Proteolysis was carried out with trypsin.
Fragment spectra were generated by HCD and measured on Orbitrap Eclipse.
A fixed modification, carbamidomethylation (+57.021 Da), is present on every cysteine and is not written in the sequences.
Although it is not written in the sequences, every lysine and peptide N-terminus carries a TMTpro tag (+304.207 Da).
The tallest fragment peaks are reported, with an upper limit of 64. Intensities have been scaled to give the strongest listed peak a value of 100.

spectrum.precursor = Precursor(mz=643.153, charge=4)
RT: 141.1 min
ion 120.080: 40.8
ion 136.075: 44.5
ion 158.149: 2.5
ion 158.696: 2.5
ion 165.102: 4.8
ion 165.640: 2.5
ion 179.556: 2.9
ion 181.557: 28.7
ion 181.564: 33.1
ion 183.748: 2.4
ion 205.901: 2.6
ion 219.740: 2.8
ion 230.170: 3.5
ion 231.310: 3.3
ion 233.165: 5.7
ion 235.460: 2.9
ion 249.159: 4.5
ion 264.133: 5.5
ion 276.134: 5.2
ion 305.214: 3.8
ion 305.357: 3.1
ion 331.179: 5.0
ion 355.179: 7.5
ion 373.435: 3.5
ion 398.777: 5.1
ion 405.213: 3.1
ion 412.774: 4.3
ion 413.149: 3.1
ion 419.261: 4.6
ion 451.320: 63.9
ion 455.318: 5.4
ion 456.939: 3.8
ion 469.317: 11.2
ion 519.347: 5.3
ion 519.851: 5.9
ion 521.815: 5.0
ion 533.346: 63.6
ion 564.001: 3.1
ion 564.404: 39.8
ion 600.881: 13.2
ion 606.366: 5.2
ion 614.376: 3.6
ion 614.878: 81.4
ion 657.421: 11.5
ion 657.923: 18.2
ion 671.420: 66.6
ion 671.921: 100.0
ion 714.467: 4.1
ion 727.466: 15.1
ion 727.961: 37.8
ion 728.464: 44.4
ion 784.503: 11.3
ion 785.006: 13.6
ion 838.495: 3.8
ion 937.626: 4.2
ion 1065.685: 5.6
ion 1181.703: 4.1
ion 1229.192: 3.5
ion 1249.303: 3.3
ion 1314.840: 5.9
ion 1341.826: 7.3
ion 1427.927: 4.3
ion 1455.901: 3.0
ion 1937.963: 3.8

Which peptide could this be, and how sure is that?
RHILLQYLILFQYLK (confidence 99%)

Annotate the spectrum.
immonium F (120.080), immonium Y (136.075), internal-FQ (276.134), cleaved tag (305.214), internal-LQY (405.213), b4++ (412.774), y1+ (451.320), b5++ (469.317), b6++ (533.346), y2+ (564.404), b7-NH3++ (606.366), b7++ (614.878), b8++ (671.420), b8++ isotope (671.921), y3+ (727.466), b9++ (727.961), b9++ isotope (728.464), b10++ (784.503), b10++ isotope (785.006), y4-NH3+ (838.495), b5+ (937.626), b6+ (1065.685), b8+ (1341.826)

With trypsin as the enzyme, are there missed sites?
1; cleavage was missed after R1.

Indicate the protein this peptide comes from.
THO complex subunit 1 (THOC1, Q96FV9), residues 319 to 333.

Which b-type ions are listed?
b4, b5, b6, b7, b8, b9 and b10.

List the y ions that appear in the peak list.
y1, y2 and y3.